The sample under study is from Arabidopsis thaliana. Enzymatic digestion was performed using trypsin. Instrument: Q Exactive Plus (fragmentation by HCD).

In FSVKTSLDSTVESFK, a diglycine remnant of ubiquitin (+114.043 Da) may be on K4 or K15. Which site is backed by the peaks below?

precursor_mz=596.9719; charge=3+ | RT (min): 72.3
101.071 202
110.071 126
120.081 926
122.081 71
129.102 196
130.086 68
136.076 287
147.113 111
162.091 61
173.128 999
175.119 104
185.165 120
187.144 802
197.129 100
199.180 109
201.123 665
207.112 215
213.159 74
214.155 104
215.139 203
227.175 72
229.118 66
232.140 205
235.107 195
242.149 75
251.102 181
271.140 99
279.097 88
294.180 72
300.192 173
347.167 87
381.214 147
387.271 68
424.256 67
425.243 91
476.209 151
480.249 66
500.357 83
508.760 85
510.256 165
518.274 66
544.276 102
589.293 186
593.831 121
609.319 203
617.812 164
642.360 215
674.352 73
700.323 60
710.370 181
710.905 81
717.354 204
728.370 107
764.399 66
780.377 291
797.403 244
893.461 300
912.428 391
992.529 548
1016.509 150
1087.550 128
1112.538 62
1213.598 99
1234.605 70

When tested against y5 at 609.319, y7 at 797.403 and y8 at 912.428, the placement at K4 holds and the placement at K15 does not. K4 bears the modification, and the peptide is FSVK(gg)TSLDSTVESFK.

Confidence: 0.99
Fragment assignments: 120.081 immonium F, 129.102 y1-H2O, 130.086 y1-NH3, 147.113 y1, 207.112 a2, 235.107 b2, 294.180 y2, 381.214 y3, 510.256 y4, 609.319 y5, 710.370 y6, 728.370 y12++, 764.399 b6, 780.377 y7-NH3, 797.403 y7, 912.428 y8, 1112.538 y10, 1213.598 y11